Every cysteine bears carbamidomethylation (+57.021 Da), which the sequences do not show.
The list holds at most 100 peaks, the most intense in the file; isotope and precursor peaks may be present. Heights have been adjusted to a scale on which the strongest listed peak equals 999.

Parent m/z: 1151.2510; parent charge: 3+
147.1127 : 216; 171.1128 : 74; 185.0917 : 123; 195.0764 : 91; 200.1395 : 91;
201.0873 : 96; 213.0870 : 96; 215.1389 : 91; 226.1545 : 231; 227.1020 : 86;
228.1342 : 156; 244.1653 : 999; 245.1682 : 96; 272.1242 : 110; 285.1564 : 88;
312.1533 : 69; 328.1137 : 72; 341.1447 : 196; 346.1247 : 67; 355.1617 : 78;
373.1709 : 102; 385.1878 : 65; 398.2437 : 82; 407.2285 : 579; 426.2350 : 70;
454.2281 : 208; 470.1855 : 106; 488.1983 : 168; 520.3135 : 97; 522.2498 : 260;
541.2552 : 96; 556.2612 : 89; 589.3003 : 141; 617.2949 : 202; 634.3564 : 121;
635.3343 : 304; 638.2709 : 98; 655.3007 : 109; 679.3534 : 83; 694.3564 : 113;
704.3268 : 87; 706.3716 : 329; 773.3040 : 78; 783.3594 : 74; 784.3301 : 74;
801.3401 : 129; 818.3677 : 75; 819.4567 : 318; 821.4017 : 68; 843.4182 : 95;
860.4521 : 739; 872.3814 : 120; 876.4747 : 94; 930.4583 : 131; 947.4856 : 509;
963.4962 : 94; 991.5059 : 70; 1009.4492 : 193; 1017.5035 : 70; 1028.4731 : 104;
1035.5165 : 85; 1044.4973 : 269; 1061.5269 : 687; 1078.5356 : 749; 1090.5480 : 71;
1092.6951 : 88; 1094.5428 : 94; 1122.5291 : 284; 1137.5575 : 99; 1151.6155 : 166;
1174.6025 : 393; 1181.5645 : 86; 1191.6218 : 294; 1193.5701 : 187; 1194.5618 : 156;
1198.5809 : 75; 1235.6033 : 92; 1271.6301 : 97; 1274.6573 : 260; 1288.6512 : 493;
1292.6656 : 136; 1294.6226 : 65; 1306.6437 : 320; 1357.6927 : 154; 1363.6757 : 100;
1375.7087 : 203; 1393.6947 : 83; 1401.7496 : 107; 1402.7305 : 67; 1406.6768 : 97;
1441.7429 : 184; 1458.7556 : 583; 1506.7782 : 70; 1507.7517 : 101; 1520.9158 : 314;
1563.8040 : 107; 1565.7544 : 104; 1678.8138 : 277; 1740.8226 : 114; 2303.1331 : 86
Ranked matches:
- AAETDPGMVHLALGSDLTTLGLNLNSPENLYPK (99%)
Mods: none
Chemical formula: C151H243N39O51S
Error: -0.8 ppm
Explained intensity: 63%
Cleavages seen: 24 of 32
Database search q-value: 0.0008
Precursor neutral mass: 3450.731 Da
Order not shown by the fragments: A1-E3, P6-M8, S15-D16, T18-L20, P27-E28
Peaks accounted for: 147.11 [y1+] | 171.11 [internal LG] | 185.09 [internal SP] | 200.14 [internal LN-CO] | 201.09 [internal AE] | 213.09 [internal DP] | 215.14 [internal LT] | 226.15 [y2-H2O+] | 227.10 [internal PE] | 228.13 [internal LN] | 244.17 [y2+] | 245.17 [y2+ isotope] | 272.12 [b3+] | 285.16 [internal GLN] | 328.11 [internal ETD-H2O] | 341.14 [internal PEN] | 346.12 [internal ETD] | 355.16 [b4-H2O+] | 373.17 [b4+] | 385.19 [internal PGMV] | 407.23 [y3+] | 454.23 [internal PENL] | 470.19 [b5-H2O+] | 488.20 [b5+] | 520.31 [y4+] | 522.25 [internal PGMVH] | 617.29 [internal PENLY] | 634.36 [y5+] | 635.33 [internal PGMVHL] | 773.30 [b8+] | 783.36 [b16++] | 843.42 [y7-NH3+] | 860.45 [y7+] | 872.38 [b9+] | 930.46 [y8-NH3+] | 947.49 [y8+] | 1009.45 [b10+] | 1044.50 [y9-NH3+] | 1061.53 [y9+] | 1122.53 [b11+] | 1174.60 [y10+] | 1193.57 [b12+] | 1271.63 [y11-NH3+] | 1288.65 [y11+] | 1306.64 [b13+] | 1363.68 [b14+] | 1401.75 [y12+] | 1441.74 [y13-NH3+] | 1458.76 [y13+] | 1678.81 [b17+]

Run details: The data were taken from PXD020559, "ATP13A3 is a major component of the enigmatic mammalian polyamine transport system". Biological source: Cricetulus griseus. Sample details: strain: CHO cells; material: cells; extract: membrane fraction. The proteins were cleaved with trypsin. Measured on Q Exactive HF. Where isotope peaks gave a fragment's charge, it was converted to its singly charged m/z.